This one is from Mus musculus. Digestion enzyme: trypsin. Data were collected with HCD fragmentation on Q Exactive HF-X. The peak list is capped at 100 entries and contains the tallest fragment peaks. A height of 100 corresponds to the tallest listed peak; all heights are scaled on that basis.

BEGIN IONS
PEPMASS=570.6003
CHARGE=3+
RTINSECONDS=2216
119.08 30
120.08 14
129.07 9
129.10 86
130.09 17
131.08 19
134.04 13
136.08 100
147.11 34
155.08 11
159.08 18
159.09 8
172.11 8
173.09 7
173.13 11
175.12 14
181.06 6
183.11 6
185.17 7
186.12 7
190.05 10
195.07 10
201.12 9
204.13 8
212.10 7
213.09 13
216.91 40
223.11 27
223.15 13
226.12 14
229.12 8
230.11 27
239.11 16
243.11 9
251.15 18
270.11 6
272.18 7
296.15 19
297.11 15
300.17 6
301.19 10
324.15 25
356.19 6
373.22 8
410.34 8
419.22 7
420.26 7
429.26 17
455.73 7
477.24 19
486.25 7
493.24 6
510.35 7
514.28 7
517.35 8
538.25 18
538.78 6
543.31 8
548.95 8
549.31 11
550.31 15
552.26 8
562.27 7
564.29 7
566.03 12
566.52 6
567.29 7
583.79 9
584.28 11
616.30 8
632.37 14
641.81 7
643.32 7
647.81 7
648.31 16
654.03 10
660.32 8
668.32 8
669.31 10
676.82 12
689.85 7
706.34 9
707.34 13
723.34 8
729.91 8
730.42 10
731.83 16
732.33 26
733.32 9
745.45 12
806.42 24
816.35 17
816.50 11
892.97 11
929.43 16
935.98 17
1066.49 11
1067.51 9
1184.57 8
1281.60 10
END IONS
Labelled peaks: 134.04 is y1 +D | 297.11 is y2 +Y | 816.35 is y6 | 929.43 is y7 +I | 1066.49 is y8 +H | 1281.60 is y10 +SQ | 676.82 is y11^2 +A | 230.11 is b2 +TQ | 707.34 is b12^2 | 731.83 is y12-H2O^2 | 732.33 is y12-NH3^2 | 212.10 is b2-H2O | 213.09 is b2-NH3 | 120.08 is F immonium | 136.08 is Y immonium
Rank 1: TQQASQHIRFSEYD (very strong)
PTMs: none | Elemental formula: C73H108N22O26 | Monoisotopic mass: 1708.7805 Da | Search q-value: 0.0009 | Protein match: La-related protein 7 (Larp7, Q05CL8) | Residues: 557-570 | Protein's organism: Mus musculus | Order not fixed by the main ion series: T1-Q2, S5-Q6, R9-E12